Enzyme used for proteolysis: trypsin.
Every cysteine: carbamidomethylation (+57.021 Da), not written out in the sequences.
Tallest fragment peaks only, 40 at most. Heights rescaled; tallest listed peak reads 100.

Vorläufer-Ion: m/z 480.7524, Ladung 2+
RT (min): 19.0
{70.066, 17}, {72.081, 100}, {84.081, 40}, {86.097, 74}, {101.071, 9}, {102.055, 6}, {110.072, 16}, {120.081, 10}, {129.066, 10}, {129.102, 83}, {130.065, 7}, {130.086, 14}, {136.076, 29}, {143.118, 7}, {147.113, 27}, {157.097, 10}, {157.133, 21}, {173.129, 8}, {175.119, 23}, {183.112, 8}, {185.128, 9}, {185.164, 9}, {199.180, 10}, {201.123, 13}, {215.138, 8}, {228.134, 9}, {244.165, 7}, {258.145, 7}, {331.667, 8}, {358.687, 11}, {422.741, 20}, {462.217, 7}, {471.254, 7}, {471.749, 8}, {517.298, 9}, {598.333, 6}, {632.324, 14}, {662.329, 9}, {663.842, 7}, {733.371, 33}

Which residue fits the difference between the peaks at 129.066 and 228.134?
The peaks are 99.068 apart, matching valine (V) with residue mass 99.068.

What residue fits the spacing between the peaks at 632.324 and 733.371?
Measured gap 101.047 versus residue mass 101.048: a match to threonine (T).

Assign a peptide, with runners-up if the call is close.
AGVTDAAVEK
Assignment confidence: almost certain

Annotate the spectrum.
- imm V, 72.081
- imm K-NH3, 84.081
- a2, 101.071
- imm E, 102.055
- b2, 129.066
- y1-H2O, 129.102
- y1-NH3, 130.086
- y1, 147.113
- b3, 228.134
- y2-H2O, 258.145
- parent-H2O^2+, 471.749
- y5, 517.298
- y6, 632.324
- y7, 733.371

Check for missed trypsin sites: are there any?
No site was missed.

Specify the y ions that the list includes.
y1, y5, y6 and y7.

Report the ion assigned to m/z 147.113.
m/z: 147.113 | Ion: y1 | Description: the last residue (K), charge 1+